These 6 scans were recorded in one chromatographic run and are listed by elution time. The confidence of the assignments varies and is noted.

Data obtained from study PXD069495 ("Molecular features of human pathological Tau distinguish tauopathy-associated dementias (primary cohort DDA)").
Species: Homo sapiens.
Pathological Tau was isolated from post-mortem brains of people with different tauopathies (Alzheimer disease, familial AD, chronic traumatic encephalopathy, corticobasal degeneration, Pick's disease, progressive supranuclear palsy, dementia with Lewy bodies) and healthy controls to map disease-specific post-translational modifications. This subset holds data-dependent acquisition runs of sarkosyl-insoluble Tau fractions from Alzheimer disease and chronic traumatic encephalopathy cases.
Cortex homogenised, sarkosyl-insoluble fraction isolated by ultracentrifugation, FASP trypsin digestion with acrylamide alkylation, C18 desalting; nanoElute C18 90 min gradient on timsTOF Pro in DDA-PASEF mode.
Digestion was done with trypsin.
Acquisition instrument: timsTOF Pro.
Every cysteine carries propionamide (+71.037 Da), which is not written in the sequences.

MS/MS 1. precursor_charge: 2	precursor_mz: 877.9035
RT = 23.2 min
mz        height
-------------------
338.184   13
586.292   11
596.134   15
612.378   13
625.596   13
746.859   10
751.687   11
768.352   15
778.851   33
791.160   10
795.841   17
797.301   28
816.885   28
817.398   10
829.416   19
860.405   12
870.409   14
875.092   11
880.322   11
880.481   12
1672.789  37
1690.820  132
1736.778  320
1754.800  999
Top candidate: QAKEEAQM[+15.9949]EVEQYR (confidence 60%)
Peak identities:
y2 +YR	338.184
b5	586.292
b7-NH3	768.352
precursor	1754.800

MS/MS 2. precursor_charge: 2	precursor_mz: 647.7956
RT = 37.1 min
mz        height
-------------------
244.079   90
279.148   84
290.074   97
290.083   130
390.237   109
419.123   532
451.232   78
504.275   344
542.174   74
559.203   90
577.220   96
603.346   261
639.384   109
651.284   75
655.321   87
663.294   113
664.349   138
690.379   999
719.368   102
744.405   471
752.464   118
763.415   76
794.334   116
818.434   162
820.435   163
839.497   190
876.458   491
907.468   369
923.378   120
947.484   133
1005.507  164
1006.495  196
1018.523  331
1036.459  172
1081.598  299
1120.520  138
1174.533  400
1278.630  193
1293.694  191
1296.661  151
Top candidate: CDEWSVNSVGK (confidence 99%)
Mods: only the fixed ones
Calculated mass: 1293.5660 Da
Precursor error: +8.3 ppm
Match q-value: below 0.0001
Protein match: Serotransferrin (TF, P02787)
Taxon: Homo sapiens
Peak identities:
y4	390.237
y5 +N	504.275
y6 +V	603.346
y7 +S	690.379
y8 +W	876.458
y9 +E	1005.507
y10 +D	1120.520
b2 +CD	290.083
b3 +E	419.123

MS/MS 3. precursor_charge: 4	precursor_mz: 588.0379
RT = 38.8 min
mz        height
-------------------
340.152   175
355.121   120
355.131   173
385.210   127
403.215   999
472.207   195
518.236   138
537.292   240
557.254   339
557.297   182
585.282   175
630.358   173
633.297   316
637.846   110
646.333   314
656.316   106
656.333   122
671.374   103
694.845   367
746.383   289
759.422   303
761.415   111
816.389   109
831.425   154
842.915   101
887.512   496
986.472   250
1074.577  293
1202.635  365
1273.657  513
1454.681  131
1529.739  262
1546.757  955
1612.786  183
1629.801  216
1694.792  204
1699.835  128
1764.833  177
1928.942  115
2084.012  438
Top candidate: VEQDLAM[+15.9949]GTDAEGEKIKDPMR (confidence 99%)
Mods: oxidation on M7
Calculated mass: 2348.0988 Da
Precursor error: +10.1 ppm
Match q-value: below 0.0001
Protein match: Syntaxin-binding protein 1 (STXBP1, P61764)
Taxon: Homo sapiens
Peak identities:
y3 +PMR	403.215
y4 +D	518.236
y5 +K	646.333
y6 +I	759.422
y7 +K	887.512
y9++ +GE	537.292
y10 +E	1202.635
y11 +A	1273.657
y12++ +D	694.845
y14 +GT	1546.757
y16 +AM[+15.9949]	1764.833
b4	472.207
b5 +L	585.282
b6 +A	656.333
y14-NH3	1529.739
y15-CH4SO	1629.801
y18-CH4SO	1928.942
b3-NH3	340.152
a5	557.297

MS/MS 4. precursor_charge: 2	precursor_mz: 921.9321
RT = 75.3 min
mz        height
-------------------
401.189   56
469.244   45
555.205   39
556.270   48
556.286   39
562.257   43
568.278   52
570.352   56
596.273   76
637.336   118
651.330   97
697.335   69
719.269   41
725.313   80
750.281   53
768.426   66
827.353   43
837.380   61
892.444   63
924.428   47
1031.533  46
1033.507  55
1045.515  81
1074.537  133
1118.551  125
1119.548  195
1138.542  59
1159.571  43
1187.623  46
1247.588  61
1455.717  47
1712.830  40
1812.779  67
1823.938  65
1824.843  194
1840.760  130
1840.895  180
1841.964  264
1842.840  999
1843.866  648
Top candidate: GLYDFEPENQGELGFK (confidence 60%)
Peak identities:
y8	892.444
y10 +PE	1118.551
y11 +E	1247.588
b5	596.273
b6 +E	725.313
a5	568.278

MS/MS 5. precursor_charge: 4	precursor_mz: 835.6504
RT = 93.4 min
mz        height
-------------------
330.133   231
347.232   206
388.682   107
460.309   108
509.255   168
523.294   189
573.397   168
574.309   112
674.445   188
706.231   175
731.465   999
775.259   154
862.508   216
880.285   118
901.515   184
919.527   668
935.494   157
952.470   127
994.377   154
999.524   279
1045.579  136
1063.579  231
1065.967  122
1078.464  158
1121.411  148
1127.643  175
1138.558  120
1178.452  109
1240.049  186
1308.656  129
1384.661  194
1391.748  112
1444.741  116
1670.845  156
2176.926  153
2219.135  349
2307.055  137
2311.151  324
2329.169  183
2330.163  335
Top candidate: EAESCDCLQGFQLTHSLGGGTGSGMGTLLISK (confidence 55%); else EAESCDCLQGFQLTHSLGGGTGSGMGTLLLSK (confidence 30%)
The I/L forms fit the peaks equally well.
Peak identities (top candidate):
y3 +ISK	347.232
y4 +L	460.309
y5 +L	573.397
y6 +T	674.445
y7 +G	731.465
y8 +M	862.508
y9 +G	919.527
y11 +GS	1063.579
y23	2219.135
b3 +EAE	330.133
b6 +SCD	706.231
b7 +C	880.285
b9 +LQ	1121.411
b10 +G	1178.452
y9-H2O	901.515
y11-H2O	1045.579
y11-H2O++	523.294
y12-NH3++	574.309
y20-NH3++	935.494
y21-NH3++	999.524
y24-H2O	2329.169
y24-NH3	2330.163
y26-H2O++	1308.656

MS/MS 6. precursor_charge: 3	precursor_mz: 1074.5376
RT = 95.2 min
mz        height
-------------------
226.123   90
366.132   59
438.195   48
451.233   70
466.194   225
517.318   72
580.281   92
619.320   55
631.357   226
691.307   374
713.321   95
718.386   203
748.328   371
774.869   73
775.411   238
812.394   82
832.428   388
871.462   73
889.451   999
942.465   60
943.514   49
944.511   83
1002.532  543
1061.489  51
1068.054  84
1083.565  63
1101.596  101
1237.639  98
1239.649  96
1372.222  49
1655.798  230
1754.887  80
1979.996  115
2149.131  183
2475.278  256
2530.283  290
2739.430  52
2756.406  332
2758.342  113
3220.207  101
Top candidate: [-17.0265]-QEPQPQGPPPAAGAVASYDYLVIGGGSGGLASAR (confidence 90%)
Mods: cyclisation to pyroglutamate on the N-terminus
Calculated mass: 3220.5789 Da
Precursor error: +3.7 ppm
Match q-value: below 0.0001
Protein match: Glutathione reductase, mitochondrial (GSR, P00390)
Taxon: Homo sapiens
Peak identities:
y7	631.357
y8 +S	718.386
y9 +G	775.411
y10 +G	832.428
y11 +G	889.451
y12 +I	1002.532
y13 +V	1101.596
y27++	1237.639
y30 +PQG	2756.406
b4	466.194
b6 +PQ	691.307
b7 +G	748.328
SYD internal	366.132
PQPQ internal	451.233